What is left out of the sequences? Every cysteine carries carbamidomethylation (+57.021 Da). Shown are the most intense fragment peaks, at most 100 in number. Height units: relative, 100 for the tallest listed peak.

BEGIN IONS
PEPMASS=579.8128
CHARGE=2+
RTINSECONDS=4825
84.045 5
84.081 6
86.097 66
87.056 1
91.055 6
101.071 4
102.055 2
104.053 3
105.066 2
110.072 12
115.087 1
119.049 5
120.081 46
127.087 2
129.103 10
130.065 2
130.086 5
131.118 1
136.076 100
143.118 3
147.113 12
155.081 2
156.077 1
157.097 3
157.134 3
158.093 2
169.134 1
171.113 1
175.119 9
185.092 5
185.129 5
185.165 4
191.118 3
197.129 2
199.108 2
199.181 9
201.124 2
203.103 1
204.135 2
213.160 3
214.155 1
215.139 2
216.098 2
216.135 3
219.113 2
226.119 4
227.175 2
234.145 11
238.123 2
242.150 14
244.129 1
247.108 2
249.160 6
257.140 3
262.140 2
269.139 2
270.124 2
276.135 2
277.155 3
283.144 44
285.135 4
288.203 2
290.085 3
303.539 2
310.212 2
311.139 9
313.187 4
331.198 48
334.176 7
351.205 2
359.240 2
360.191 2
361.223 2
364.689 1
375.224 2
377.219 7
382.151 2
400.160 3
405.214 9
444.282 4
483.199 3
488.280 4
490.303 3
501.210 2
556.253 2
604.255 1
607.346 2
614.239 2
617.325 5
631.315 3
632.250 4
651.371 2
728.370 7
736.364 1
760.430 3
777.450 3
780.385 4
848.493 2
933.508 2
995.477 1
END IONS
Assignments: 147.113 (y1 +K), 234.145 (y2 +S), 331.198 (y3 +P), 444.282 (y4 +I), 607.346 (y5 +Y), 777.450 (y7 +GI), 848.493 (y8 +A), 311.139 (b2 +YF), 129.103 (y1-H2O), 130.086 (y1-NH3), 216.135 (y2-H2O), 313.187 (y3-H2O), 760.430 (y7-NH3), 283.144 (a2), 143.118 (GI-CO internal), 157.097 (PS-CO internal), 171.113 (GI internal), 185.092 (PS internal), 191.118 (FA-CO internal), 219.113 (FA internal), 242.150 (AGI internal), 249.160 (IY-CO internal), 276.135 (FAG internal), 277.155 (IY internal), 334.176 (GIY internal), 405.214 (AGIY internal), 84.081 (imm(K-NH3)), 86.097 (imm(L/I)), 120.081 (imm(F)), 136.076 (imm(Y))
Top hit: YFAGIYIPSK
Confidence: 99%
Not ruled out: none
Mods: none; Elemental formula: C58H83N11O14; Matched intensity: 68%; Observed mass: 1157.611 Da; Residues whose order the peaks leave open: Y1-F2, G4-I5

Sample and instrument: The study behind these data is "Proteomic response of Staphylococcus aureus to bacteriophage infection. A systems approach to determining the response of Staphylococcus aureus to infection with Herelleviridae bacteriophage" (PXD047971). The sample was sourced from Staphylococcus aureus. Conditions of this sample: strain: SA191REV (sequence type 239); material: cells; medium: LB. The protease used was trypsin. Instrument used: Q Exactive HF.